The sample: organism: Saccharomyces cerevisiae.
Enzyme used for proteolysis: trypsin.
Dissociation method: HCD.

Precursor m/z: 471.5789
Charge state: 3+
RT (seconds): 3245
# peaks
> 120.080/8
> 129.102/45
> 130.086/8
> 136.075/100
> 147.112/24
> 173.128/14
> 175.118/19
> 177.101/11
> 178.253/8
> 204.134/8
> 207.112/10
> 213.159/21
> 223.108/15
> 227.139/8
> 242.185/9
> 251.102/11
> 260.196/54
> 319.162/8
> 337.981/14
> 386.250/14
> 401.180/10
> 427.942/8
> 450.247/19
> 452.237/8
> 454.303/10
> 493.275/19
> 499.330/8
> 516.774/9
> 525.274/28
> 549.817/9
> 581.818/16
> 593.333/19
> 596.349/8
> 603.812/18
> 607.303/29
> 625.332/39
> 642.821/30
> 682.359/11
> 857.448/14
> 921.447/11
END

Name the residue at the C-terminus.
R = arginine.

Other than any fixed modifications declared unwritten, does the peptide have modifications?
Yes, it bears oxidation on M9.

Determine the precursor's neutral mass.
The value is 1411.715 Da, the product of (m/z − 1.00728) and 3.

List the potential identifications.
1) YSLKDNEIM[Oxidation]KR	99%

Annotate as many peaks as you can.
136.075	imm(Y)
175.118	y1
223.108	a2
251.102	b2
386.250	y3-CH4SO
450.247	y3
493.275	y8-CH4SO(2+)
525.274	y8(2+)
549.817	y9-CH4SO(2+)
581.818	y9(2+)
593.333	y10-CH4SO(2+)
607.303	b5
625.332	y10(2+)
857.448	y7-CH4SO
921.447	y7

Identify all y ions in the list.
y1, y3, y7, y8, y9 and y10.

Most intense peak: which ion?
The ion imm(Y) accounts for m/z 136.075: the immonium ion of tyrosine.

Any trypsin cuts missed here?
The missed-cleavage count is 2, with no cut after K4 and K10.

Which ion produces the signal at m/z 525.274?
The peak at m/z 525.274 belongs to y8(2+), i.e. the last 8 residues (KDNEIMKR), charge 2+.